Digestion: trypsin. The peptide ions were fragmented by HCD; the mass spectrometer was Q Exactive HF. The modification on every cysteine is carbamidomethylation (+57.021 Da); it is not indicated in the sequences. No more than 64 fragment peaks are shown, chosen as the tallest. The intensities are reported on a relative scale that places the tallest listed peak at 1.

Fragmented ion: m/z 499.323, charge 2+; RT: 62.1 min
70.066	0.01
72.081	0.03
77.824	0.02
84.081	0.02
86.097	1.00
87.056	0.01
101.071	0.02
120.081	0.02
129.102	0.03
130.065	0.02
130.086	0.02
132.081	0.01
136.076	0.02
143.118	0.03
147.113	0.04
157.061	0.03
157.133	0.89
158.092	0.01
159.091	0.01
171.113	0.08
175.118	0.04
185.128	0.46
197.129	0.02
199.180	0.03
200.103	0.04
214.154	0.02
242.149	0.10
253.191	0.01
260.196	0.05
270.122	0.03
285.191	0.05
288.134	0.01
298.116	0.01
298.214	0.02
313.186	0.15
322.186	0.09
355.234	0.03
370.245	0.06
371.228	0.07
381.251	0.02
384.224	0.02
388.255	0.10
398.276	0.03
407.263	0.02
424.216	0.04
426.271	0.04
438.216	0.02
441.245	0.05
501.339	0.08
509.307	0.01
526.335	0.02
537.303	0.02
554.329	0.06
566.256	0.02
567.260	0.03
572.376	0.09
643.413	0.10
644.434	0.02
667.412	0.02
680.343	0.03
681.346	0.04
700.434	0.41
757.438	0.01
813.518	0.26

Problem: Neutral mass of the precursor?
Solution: 996.631 Da, calculated as (m/z − 1.00728) × 2.

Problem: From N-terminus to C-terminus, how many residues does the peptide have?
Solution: 10 residues long.

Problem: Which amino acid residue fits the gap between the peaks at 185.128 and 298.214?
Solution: Subtraction gives 113.086, which matches the residue mass of leucine or isoleucine (L/I) (113.084).

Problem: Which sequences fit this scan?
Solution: AILGAAIQLK, probability 99%

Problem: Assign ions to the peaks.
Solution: immonium L/I at 86.10 | a2 at 157.13 | b2 at 185.13 | y7 at 700.43 | y8 at 813.52 | int AIQ at 313.19 | y3 at 388.26 | y6 at 643.41 | int IQ at 242.15 | y5 at 572.38 | int LG at 171.11 | y4 at 501.34 | y3-NH3 at 371.23 | y3-H2O at 370.25 | y2 at 260.20 | b5 at 426.27 | int GAA at 200.10 | y1 at 147.11 | y1-H2O at 129.10 | a5 at 398.28 | b4 at 355.23 | int LG-CO at 143.12 | immonium K-NH3 at 84.08 | b3 at 298.21 | int AAIQ at 384.22 | int IQ-CO at 214.15 | y8^2 at 407.26 | immonium Q at 101.07 | y1-NH3 at 130.09

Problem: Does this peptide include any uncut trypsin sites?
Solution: No, none.

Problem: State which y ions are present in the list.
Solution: y1, y2, y3, y4, y5, y6, y7 and y8.

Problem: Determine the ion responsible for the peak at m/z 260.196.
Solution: You are looking at y2 at m/z 260.196, which corresponds to the last 2 residues (LK), charge 1+.

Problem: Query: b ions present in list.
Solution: b2, b3, b4 and b5.